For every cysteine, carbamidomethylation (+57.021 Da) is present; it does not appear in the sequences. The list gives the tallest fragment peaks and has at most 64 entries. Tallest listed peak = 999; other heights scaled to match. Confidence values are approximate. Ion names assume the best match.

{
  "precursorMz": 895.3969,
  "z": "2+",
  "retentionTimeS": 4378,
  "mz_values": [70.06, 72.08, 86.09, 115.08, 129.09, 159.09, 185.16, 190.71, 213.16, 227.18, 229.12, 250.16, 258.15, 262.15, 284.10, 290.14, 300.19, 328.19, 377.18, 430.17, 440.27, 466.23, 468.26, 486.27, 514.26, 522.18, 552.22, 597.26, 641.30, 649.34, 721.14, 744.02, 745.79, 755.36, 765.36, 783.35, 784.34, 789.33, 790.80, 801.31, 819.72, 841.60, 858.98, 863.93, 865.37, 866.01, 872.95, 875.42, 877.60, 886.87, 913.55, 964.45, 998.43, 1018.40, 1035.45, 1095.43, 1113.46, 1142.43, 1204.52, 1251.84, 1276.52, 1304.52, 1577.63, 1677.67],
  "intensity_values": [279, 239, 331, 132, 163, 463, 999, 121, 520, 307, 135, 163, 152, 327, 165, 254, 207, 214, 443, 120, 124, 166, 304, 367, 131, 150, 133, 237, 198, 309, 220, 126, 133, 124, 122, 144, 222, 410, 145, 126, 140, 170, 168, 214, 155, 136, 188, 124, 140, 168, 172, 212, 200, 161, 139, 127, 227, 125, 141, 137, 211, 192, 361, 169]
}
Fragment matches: 185.16 a2, 213.16 b2, 377.18 y3, 789.33 y12^2, 486.27 b4, 1577.63 y12, 86.09 L/I immonium, 649.34 b5, 468.26 b4-H2O, 290.14 y2, 72.08 V immonium, 597.26 y5, 300.19 b3, 1304.52 y10, 886.87 prec-NH3^2, 522.18 internal-YDNE, 783.35 y6, 430.17 internal-NEW
Match: LVSWYDNEWGYSS(+27.99)R (prob. 0.35) / LVS(+27.99)WYDNEWGYSSR (prob. 0.30) / LVSWYDNEWGYS(+27.99)SR (prob. 0.20)

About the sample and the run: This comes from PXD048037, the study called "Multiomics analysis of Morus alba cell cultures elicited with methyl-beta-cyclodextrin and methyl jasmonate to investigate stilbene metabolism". The sample was sourced from Morus alba. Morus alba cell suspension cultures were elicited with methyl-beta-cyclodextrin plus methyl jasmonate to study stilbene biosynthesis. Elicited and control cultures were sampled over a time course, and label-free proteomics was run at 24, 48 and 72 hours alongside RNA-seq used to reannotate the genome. Experimental condition: material: suspension culture cells; extract: total protein, phenol extraction, tryptic digest. Cleaved with trypsin. The spectra come from 6550 iFunnel Q-TOF LC/MS, and fragmentation was by CID.